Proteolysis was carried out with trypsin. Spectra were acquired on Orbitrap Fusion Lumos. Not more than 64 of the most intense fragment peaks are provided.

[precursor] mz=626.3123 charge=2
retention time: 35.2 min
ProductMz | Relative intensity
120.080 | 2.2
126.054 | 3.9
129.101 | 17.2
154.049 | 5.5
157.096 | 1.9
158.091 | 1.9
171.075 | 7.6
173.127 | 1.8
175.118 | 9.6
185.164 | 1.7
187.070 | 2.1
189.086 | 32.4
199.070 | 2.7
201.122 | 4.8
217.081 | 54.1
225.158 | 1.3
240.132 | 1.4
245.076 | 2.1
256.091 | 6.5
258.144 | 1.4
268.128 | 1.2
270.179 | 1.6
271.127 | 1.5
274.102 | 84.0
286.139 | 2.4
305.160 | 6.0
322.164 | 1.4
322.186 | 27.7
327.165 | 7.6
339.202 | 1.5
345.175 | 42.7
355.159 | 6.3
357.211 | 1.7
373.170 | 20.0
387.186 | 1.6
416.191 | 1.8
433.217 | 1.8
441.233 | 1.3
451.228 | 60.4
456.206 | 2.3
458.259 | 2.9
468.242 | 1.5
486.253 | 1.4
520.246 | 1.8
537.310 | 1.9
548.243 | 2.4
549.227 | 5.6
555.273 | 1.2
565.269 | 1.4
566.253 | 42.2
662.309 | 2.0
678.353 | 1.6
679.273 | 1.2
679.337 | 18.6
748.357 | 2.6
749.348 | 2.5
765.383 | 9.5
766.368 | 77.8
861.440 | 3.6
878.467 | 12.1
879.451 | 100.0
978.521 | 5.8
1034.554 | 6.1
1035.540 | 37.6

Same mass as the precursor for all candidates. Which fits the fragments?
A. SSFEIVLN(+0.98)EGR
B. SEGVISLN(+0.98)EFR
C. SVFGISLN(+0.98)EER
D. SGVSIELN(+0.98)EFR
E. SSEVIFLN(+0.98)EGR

Best fit: B

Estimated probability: 0.99
Peak annotations:
- F immonium, 120.080
- int. GV-28, 129.101
- int. GV, 157.096
- y1-17, 158.091
- int. IS-28, 173.127
- y1, 175.118
- int. EG, 187.070
- a2, 189.086
- b2-18, 199.070
- int. IS, 201.122
- b2, 217.081
- int. N(+0.98)E, 245.076
- b3-18, 256.091
- int. EGV-18, 268.128
- int. GVI, 270.179
- b3, 274.102
- int. EGV, 286.139
- y2-17, 305.160
- y2, 322.186
- a4, 345.175
- b4-18, 355.159
- int. GVIS, 357.211
- b4, 373.170
- y3-18, 433.217
- y3, 451.228
- a5, 458.259
- b5-18, 468.242
- b5, 486.253
- y4-18, 548.243
- y4-17, 549.227
- b6-18, 555.273
- y4, 566.253
- y5-17, 662.309
- y5, 679.337
- y6-18, 748.357
- y6-17, 749.348
- y6, 766.368
- y7-18, 861.440
- y7, 879.451
- y8, 978.521
- y9, 1035.540